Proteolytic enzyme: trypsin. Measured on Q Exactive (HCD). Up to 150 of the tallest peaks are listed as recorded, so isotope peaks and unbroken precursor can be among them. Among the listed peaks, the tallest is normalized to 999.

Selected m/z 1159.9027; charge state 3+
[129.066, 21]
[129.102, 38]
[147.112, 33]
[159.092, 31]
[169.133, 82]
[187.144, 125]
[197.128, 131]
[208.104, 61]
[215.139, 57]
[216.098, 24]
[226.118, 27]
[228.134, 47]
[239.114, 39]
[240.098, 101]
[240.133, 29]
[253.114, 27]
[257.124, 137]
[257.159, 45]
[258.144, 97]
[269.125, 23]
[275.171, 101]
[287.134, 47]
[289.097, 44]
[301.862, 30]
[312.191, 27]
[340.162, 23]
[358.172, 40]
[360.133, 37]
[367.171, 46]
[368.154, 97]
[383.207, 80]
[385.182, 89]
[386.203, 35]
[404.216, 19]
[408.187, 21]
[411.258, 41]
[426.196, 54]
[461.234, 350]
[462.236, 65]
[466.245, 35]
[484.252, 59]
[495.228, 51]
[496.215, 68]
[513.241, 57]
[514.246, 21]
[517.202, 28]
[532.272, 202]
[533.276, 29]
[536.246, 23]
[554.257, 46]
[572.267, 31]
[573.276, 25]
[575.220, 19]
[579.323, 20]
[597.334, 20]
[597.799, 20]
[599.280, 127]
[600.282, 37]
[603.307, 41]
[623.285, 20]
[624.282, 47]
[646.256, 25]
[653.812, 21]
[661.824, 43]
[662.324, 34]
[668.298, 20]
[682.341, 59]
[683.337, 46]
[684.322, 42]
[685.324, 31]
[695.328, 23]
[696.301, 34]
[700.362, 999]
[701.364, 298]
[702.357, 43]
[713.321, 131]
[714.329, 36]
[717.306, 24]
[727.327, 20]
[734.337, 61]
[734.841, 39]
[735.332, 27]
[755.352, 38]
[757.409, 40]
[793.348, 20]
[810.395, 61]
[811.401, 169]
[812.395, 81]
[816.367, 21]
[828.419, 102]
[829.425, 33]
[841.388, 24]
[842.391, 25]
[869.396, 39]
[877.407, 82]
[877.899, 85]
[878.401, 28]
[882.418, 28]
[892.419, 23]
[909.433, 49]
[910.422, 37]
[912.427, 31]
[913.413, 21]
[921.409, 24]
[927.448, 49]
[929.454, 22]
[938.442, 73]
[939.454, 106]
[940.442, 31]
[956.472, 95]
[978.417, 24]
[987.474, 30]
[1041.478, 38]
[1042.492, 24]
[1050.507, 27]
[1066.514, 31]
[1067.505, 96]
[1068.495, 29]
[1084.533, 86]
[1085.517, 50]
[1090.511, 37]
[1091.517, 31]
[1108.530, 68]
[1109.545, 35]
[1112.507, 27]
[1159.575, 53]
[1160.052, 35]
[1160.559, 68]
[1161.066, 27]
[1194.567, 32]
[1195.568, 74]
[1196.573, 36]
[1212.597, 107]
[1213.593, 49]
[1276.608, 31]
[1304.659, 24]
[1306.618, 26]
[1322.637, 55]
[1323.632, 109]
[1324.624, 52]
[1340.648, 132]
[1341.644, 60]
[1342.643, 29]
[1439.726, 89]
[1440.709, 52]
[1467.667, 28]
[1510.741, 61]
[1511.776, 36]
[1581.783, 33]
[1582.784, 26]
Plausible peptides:
1. TIPVWTDNPQGLC[+57.0215]QASQAAVQQQQQPAAGEQK - very high
Modifications: carbamidomethylation on C13
Calculated monoisotopic mass: 3476.6743 Da
Precursor error: +3.4 ppm
Explained intensity: 67%
Bonds covered: 20 of 31
Residues whose order the peaks leave open: T1-I2, T6-N8, P9-Q17
Matched peaks: y1 (147.11); y2 (275.17); y3 (404.22); y4 (461.23); y5 (532.27); y6 (603.31); y7 (700.36); y8 (828.42); y9 (956.47); y10 (1084.53); y11 (1212.60); y12 (1340.65); y13 (1439.73); y14 (1510.74); y15 (1581.78); b2 (215.14); b3 (312.19); b4 (411.26); b5 (597.33); b8 (927.45); y1-H2O (129.10); y2-H2O (257.16); y2-NH3 (258.14); y3-H2O (386.20); y7-H2O (682.34); y8-NH3 (811.40); y9-NH3 (939.45); y10-H2O (1066.51); y10-NH3 (1067.51); y11-H2O (1194.57); y11-NH3 (1195.57); y11-H2O++ (597.80); y12-H2O (1322.64); y12-NH3 (1323.63); y12-H2O++ (661.82); b2-H2O (197.13); b5-H2O (579.32); b8-H2O (909.43); b8-NH3 (910.42); b12-H2O (1304.66); a2 (187.14); int AG (129.07); int SQ (216.10); int PQ (226.12); int VQ (228.13); int PAA (240.13); int QQ (257.12); int QAS-H2O (269.13); int QAS (287.13); int C[+57.0215]Q (289.10); int NPQ (340.16); int ASQA (358.17); int C[+57.0215]QA (360.13); int PVW (383.21); int QQQ (385.18); int PAAGE (426.20); int PVWT (484.25); int QQQQ (513.24); int WTDN (517.20); int PAAGEQ (554.26); int PVWTD (599.28); int PVWTDN (713.32); immonium W (159.09); y4 isotope (462.24); int QQQQ isotope (514.25); y5 isotope (533.28); int PVWTD isotope (600.28); y12-H2O++ isotope (662.32); y7 isotope (701.36); int PVWTDN isotope (714.33); y8 isotope (829.43); y11-NH3 isotope (1196.57); y11 isotope (1213.59); y12 isotope (1341.64); y12 2nd isotope (1342.64); y15 isotope (1582.78)